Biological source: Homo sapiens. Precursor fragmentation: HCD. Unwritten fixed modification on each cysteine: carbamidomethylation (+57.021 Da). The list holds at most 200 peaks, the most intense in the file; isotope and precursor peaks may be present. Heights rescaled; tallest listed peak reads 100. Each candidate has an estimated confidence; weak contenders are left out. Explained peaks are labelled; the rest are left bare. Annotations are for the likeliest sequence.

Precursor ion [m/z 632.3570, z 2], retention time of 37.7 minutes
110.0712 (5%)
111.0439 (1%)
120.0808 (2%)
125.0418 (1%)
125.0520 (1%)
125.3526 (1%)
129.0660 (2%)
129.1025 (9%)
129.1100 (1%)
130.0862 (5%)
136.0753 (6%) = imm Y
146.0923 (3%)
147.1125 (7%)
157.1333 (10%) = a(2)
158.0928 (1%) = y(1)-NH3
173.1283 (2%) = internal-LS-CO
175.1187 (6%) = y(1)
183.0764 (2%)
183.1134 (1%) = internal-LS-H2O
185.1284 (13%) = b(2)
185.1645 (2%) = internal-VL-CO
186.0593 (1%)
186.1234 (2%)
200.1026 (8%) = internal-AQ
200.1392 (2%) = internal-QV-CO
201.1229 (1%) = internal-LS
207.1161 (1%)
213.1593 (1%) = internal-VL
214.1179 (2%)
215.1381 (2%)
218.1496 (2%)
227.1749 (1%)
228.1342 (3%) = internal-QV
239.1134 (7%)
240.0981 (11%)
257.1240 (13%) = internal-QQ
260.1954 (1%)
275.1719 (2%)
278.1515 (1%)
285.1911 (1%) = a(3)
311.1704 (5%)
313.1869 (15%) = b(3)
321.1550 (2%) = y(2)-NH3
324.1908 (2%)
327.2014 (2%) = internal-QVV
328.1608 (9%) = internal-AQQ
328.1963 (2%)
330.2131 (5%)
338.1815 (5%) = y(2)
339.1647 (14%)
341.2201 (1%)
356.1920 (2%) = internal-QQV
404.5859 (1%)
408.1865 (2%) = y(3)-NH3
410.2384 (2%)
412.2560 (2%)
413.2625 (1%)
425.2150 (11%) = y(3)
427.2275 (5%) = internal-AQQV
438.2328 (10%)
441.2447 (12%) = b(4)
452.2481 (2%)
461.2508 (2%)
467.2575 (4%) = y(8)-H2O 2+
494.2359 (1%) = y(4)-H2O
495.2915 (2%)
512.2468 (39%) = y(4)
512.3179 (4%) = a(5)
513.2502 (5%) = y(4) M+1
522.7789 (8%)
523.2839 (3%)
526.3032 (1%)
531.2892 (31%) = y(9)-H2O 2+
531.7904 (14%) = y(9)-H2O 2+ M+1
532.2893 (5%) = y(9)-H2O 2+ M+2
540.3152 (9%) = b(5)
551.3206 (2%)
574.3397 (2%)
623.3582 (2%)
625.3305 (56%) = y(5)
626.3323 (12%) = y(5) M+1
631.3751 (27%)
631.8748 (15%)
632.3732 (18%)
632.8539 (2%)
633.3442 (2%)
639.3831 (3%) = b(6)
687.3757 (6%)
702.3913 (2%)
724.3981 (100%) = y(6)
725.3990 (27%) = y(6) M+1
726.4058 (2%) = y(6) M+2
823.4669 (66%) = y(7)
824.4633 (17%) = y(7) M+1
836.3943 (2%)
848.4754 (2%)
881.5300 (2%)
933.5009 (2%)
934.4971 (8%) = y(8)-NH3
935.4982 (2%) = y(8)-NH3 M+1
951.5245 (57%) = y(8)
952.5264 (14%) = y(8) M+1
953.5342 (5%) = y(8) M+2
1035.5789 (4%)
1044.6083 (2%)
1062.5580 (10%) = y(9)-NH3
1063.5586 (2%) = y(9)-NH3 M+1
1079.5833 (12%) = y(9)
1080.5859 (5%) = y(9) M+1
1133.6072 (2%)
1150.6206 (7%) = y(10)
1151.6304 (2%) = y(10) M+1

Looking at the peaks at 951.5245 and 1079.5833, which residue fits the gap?
Spacing 128.0588 -> glutamine (Q), residue mass 128.0586.

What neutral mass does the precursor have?
1262.699 Da [(m/z − 1.00728) × 2].

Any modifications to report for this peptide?
No modification to report.

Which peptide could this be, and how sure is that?
LAQQVVLSSYR
Estimated confidence: very high